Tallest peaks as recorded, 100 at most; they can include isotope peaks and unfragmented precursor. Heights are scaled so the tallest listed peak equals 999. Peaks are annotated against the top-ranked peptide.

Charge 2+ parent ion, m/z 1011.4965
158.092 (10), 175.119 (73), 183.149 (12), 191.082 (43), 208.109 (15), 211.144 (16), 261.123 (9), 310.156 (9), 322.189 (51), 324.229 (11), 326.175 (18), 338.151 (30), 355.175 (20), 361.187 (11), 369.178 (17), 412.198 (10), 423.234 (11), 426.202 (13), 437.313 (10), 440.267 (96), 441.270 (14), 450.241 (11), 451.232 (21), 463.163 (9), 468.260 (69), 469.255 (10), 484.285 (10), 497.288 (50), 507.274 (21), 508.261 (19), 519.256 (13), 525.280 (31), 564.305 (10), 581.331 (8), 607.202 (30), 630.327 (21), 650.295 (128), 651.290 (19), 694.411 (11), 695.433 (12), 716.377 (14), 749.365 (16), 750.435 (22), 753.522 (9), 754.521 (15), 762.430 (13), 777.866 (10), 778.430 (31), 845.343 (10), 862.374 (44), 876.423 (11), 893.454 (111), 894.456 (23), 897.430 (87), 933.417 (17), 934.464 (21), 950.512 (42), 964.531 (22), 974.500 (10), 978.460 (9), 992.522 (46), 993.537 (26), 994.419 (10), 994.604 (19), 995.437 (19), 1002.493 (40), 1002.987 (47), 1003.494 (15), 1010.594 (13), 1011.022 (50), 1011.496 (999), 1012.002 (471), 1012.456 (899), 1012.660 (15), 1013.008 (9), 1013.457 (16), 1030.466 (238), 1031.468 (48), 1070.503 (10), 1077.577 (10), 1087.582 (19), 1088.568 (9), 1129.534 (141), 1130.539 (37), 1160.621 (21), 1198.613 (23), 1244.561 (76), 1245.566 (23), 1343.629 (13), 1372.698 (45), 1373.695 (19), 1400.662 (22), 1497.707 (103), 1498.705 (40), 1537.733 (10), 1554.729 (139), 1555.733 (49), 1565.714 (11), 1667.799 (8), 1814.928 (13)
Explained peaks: none
Leading candidate: no reliable match
Precursor neutral mass: 2020.978 Da

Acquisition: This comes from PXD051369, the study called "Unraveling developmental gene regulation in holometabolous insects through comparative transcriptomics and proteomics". The sample originates from Bombyx mori. Conditions of this sample: material: whole animal; time: pupa, day 3 post-pupation; stage: pupa. Enzymatic digestion was performed using trypsin. Precursors were fragmented using HCD; instrument: Orbitrap Exploris 480.